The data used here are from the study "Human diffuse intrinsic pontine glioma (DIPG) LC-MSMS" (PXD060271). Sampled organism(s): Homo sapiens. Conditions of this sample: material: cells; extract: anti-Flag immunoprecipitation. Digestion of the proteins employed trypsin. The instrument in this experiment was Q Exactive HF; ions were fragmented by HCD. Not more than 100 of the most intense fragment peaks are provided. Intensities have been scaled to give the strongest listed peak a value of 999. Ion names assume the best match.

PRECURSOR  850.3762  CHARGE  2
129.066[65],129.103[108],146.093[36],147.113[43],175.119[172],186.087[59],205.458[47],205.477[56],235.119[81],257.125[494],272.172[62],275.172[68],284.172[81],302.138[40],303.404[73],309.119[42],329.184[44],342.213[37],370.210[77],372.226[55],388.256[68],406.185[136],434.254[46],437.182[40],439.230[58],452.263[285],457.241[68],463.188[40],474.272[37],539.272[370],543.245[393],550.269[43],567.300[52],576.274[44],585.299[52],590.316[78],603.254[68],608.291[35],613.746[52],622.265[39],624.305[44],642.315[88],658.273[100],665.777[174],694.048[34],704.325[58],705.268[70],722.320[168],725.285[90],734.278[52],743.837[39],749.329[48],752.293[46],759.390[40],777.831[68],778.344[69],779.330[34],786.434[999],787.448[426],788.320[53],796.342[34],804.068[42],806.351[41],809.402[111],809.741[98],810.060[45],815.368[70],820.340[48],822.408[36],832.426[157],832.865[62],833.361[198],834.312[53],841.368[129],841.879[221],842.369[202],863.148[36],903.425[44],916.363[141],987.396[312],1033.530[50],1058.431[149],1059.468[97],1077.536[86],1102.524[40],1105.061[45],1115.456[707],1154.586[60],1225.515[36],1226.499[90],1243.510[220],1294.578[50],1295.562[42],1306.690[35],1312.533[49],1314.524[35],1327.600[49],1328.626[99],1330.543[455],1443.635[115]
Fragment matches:
b2	129.07
y1	175.12
int. GQ	186.09
b3	257.13
int. QLS	329.18
a4	342.21
b4	370.21
y3	406.19
b5-H2O	439.23
b5	457.24
y4	543.25
b6	585.30
y11-NH3²⁺	613.75
y11²⁺	622.27
b7-H2O	624.31
b7	642.32
y5	658.27
y12²⁺	665.78
y13²⁺	722.32
y14-NH3²⁺	777.83
y15-NH3²⁺	806.35
precursor-H2O²⁺	841.37
y7	916.36
y8	987.40
y9	1058.43
y10	1115.46
y11-H2O	1225.52
y11-NH3	1226.50
y11	1243.51
b13	1294.58
y12-H2O	1312.53
y12	1330.54
y13	1443.64
Candidate sequences:
- AGQLSQGAAEEDHGC[Propionamide]R (0.75)
Measured neutral mass: 1698.738 Da